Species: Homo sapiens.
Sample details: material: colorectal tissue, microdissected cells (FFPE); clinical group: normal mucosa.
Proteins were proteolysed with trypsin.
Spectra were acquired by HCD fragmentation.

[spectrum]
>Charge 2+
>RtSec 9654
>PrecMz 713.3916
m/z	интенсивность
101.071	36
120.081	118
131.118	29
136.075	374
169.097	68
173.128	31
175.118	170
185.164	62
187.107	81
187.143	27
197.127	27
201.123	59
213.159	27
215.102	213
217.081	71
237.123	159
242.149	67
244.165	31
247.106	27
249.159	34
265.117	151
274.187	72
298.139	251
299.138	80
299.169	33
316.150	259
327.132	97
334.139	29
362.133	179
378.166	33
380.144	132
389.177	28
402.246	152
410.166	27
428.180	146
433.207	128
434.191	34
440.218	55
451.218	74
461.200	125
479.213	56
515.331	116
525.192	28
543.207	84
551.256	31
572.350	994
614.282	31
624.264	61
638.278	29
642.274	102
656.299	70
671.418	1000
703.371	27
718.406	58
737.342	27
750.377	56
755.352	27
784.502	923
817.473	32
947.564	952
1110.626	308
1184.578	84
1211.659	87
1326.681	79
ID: VN[+0.9840]TYYIVGLQVR
Probability correct: 99%
Close rivals: none in contention
Modifications: deamidation on N2 | Calculated mass: 1424.7664 Da | Bonds covered: 10 of 11 | Protein match: Zymogen granule membrane protein 16 (ZG16, O60844) | Protein's organism: Homo sapiens
Assignments: {"imm. Q": 101.071, "imm. Y": 136.075, "y1": 175.118, "internal IV-CO": 185.164, "a2": 187.107, "internal IV": 213.159, "b2": 215.102, "internal N[+0.9840]T": 217.081, "internal TY-CO": 237.123, "internal LQ": 242.149, "internal TY-H2O": 247.106, "internal TY": 265.117, "y2": 274.187, "b3-H2O": 298.139, "internal YY-CO": 299.138, "internal GLQ": 299.169, "b3": 316.150, "internal YY": 327.132, "internal N[+0.9840]TY-H2O": 362.133, "internal N[+0.9840]TY": 380.144, "y3": 402.246, "internal TYY": 428.180, "internal YYI": 440.218, "a4": 451.218, "b4-H2O": 461.200, "b4": 479.213, "y4": 515.331, "internal N[+0.9840]TYY": 543.207, "y5": 572.350, "a5": 614.282, "b5-H2O": 624.264, "b5": 642.274, "y6": 671.418, "b6-H2O": 737.342, "b6": 755.352, "y7": 784.502, "y8": 947.564, "y9": 1110.626}